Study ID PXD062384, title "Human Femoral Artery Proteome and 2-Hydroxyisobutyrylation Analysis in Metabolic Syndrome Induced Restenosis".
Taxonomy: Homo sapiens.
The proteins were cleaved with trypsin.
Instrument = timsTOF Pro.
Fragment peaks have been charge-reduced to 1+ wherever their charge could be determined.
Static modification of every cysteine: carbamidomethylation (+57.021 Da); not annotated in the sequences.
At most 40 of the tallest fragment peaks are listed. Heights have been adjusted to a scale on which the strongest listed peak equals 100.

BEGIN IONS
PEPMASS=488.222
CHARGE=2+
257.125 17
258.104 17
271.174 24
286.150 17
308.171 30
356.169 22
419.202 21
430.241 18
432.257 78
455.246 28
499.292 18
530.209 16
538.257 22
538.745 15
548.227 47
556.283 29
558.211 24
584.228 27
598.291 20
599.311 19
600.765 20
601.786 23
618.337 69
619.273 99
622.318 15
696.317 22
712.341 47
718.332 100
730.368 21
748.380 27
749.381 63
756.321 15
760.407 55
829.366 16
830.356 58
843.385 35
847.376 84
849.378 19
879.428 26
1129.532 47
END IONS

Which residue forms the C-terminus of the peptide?
The residue is asparagine (N).

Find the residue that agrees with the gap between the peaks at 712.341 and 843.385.
The gap amounts to 131.044; the matching residue is methionine (M) at residue mass 131.040.

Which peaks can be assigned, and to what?
m/z 548.227: y4
m/z 619.273: y5 +A
m/z 718.332: y6 +V
m/z 847.376: y7 +E
m/z 258.104: b3 +GAE
m/z 712.341: b7
m/z 843.385: b8 +M
m/z 829.366: y7-H2O
m/z 830.356: y7-NH3
m/z 308.171: VAH internal
m/z 356.169: AHF internal

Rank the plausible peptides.
GAEVAHFMN (prob. 99%)

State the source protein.
5'-nucleotidase (NT5E, P21589), residues 98 to 106.

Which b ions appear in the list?
b3, b7 and b8.

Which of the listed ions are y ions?
y4, y5, y6 and y7.

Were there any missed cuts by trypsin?
It has none.